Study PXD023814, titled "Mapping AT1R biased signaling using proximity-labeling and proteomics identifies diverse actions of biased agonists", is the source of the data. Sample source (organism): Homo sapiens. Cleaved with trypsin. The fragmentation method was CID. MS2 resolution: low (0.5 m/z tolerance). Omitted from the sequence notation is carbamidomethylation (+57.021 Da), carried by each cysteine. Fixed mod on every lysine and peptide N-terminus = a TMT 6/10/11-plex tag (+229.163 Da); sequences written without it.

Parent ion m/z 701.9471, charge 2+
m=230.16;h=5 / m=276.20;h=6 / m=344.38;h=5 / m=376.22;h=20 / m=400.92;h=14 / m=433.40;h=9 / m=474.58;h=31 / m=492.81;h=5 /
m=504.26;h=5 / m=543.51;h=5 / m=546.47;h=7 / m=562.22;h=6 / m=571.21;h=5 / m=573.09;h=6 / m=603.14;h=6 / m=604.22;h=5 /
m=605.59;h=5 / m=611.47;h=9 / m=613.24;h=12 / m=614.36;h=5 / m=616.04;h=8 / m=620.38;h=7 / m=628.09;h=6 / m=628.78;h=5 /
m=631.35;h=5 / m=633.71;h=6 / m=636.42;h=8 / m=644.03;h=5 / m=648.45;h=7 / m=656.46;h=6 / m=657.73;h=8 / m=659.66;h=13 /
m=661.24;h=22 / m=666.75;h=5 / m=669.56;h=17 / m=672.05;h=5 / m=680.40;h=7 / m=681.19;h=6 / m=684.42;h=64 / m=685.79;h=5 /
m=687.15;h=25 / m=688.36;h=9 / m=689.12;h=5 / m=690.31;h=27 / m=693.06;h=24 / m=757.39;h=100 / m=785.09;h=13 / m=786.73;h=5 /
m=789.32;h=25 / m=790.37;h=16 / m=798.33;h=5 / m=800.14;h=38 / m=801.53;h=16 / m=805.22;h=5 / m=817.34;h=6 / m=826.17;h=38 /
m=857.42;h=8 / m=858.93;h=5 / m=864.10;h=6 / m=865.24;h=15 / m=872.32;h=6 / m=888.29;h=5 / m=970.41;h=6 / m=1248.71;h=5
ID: LQCLLLGK - strong, 90%
Elemental formula: C58[13C]8H117N13[15N]2O15S
Monoisotopic mass: 1401.8783 Da
Precursor error: +0.9 ppm
Share of listed intensity explained: 12%
Cleavages seen: 5 of 7
Protein: Volume-regulated anion channel subunit LRRC8B (LRRC8B, Q6P9F7)
Organism: Homo sapiens
Neutral mass: 1401.880 Da
Order taken from the database: L1-C3
What each peak is: 376.22 [y(1)]; 433.40 [y(2)]; 546.47 [y(3)]; 659.66 [y(4)]; 631.35 [b(3)]; 857.42 [b(5)]; 613.24 [b(3)-H2O]; 693.06 [p-H2O^2]